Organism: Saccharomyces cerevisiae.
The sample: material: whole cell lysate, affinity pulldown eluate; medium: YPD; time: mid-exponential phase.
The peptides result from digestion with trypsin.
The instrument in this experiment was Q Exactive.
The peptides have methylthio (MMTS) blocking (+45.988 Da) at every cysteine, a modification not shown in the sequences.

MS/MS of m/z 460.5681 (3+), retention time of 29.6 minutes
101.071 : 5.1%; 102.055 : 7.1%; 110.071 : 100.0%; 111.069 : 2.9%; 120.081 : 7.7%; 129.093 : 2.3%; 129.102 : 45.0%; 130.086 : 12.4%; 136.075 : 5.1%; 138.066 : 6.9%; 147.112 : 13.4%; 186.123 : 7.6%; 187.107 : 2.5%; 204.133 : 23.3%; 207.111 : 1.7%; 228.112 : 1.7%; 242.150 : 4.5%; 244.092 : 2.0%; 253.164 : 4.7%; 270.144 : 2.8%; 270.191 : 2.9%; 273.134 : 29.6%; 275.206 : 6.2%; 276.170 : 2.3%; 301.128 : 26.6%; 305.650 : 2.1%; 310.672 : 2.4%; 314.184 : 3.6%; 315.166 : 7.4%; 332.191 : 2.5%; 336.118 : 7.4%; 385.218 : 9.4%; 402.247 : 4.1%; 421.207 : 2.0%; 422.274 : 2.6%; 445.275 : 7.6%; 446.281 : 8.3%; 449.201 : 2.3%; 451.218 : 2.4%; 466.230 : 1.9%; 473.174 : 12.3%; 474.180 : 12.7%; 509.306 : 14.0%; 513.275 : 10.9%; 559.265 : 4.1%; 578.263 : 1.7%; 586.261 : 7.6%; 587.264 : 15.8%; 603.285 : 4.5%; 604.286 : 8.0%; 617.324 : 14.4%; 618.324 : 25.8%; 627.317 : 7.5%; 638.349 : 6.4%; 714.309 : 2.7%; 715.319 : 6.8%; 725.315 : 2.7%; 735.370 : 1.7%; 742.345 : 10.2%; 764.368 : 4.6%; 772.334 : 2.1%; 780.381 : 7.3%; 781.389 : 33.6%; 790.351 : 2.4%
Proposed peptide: LRDQNDESFKK, very strong, 99%
Modified residues: none
Chemical formula: C58H94N18O21
Monoisotopic mass: 1378.6841 Da
Error: -1.2 ppm
Cleavages seen: 9 of 10
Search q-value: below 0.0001
Protein match: RING finger protein PSH1 (PSH1, Q12161)
Position in protein: 96-106
Protein's organism: Saccharomyces cerevisiae
Measured neutral mass: 1378.682 Da
Order not shown by the fragments: L1-R2
Labelled peaks: 129.10 is y1-H2O; 509.31 is y4; 147.11 is y1; 130.09 is y1-NH3; 513.28 is b4; 742.35 is b6; 385.22 is b3; 120.08 is imm. F; 627.32 is b5; 102.06 is imm. E; 638.35 is y5; 275.21 is y2; 101.07 is imm. Q; 253.16 is b2-NH3; 270.19 is b2; 725.32 is b6-NH3; 422.27 is y3; 310.67 is y5-H2O^2; 305.65 is b5-NH3^2; 735.37 is y6-H2O